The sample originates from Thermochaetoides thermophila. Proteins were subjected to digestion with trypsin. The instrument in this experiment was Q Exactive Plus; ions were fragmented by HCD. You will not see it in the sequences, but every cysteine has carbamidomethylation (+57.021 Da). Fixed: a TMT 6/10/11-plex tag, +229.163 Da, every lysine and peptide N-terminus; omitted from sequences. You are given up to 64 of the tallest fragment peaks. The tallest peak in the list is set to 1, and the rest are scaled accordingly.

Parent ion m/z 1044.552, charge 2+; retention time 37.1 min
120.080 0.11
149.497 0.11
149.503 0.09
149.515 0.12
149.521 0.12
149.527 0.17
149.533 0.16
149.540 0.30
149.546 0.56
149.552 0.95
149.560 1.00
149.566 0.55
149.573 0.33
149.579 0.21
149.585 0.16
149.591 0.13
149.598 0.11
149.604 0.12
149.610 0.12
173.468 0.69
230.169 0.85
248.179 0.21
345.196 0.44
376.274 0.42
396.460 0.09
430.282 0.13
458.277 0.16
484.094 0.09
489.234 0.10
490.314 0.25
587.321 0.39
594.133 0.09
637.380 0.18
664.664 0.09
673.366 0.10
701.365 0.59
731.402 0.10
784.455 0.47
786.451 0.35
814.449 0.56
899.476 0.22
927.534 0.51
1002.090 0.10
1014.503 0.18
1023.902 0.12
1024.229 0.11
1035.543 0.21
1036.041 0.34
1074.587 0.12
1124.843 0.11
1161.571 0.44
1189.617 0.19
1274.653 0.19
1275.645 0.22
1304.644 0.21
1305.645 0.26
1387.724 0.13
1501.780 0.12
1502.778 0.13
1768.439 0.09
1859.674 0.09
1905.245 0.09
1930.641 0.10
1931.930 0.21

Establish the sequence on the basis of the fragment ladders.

Neutral precursor mass: 2087.089 Da, from m/z 1044.552 at charge 2+.

From the C-terminus, the y series, with water plus one proton (19.018) as its origin:
y1 376.274: +357.256 = K(+229.16)
y2 490.314: +114.040 = N
y3 637.380: +147.066 = F
y4 784.455: +147.075 = F
y5 899.476: +115.021 = D
y6 1014.503: +115.027 = D
y7 1161.571: +147.068 = F
y8 1274.653: +113.082 = L/I
y9 1387.724: +113.071 = L/I
y10 1501.780: +114.056 = N
What remains between the final y ion and the whole peptide (MH+)? 586.32 = unidentified residues

Beginning at a proton (1.007), read the b ions from the N-terminus:
b1 345.196: +344.189 = D with the terminal +229.16
b2 458.277: +113.081 = L/I
b3 587.321: +129.044 = E
b4 701.365: +114.044 = N
b5 814.449: +113.084 = L/I
b6 927.534: +113.085 = L/I
b7 1074.587: +147.053 = F
b8 1189.617: +115.030 = D
b9 1304.644: +115.027 = D

Match = DLENLLFDDFFNK, mass (calc.) = 2087.098 Da. The masses do not tell L from I, so that choice is not read from the ladders.

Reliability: very high
Labelled peaks: 120.080 = F immonium, 230.169 = whole tag, 345.196 = b1, 376.274 = y1, 430.282 = a2, 458.277 = b2, 490.314 = y2, 587.321 = b3, 637.380 = y3, 673.366 = a4, 701.365 = b4, 784.455 = y4, 786.451 = a5, 814.449 = b5, 899.476 = y5, 927.534 = b6, 1014.503 = y6, 1035.543 = prec-H2O²⁺, 1036.041 = prec-NH3²⁺, 1074.587 = b7, 1161.571 = y7, 1189.617 = b8, 1274.653 = y8, 1304.644 = b9, 1305.645 = b9 M+1, 1387.724 = y9, 1501.780 = y10, 1502.778 = y10 M+1